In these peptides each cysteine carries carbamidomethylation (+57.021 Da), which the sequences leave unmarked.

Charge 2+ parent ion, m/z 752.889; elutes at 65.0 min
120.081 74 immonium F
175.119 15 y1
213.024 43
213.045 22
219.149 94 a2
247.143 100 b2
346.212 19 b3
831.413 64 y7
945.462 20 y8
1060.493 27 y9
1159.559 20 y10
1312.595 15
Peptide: VFVVDNPTTVEER
Confidence: firm, 99%
Formula: C66H105N17O23; Monoisotopic mass: 1503.7569 Da; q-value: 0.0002

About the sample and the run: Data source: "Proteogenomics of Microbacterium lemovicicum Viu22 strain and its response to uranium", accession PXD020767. The sample under study is from Microbacterium sp. LEw-1055. Conditions of this sample: strain: Viu22. The peptides result from digestion with trypsin. Spectra were acquired on Q Exactive HF.